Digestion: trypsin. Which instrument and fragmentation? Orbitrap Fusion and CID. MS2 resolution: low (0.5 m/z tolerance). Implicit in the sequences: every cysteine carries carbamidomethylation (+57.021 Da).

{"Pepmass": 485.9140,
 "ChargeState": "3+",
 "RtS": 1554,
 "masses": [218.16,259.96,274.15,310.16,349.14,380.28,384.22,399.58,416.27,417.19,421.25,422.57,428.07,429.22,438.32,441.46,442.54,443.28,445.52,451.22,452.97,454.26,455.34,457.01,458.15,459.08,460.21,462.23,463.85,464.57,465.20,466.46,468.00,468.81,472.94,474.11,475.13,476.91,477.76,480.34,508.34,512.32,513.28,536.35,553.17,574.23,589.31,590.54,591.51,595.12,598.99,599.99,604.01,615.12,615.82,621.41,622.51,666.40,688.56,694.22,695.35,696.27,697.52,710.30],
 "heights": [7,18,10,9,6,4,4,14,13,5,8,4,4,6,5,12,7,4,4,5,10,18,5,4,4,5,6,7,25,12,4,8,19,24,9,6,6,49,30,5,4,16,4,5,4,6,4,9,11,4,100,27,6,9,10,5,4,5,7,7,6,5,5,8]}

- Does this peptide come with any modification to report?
  Yes, the peptide has oxidation on M4.

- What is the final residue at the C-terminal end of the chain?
  R (arginine).

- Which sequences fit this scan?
  MQPM[Oxidation]KQALYSSR
How sure: very likely, 90%
Also possible: none

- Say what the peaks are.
  - 349.14: y3
- 512.32: y4
- 476.91: y8++
- 598.99: y10++
- 259.96: b2
- 416.27: b7++
- 472.94: b8++
- 468.00: y8-H2O++
- 463.85: b8-H2O++
- 513.28: y4 iso1

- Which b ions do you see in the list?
  b2, b7 and b8.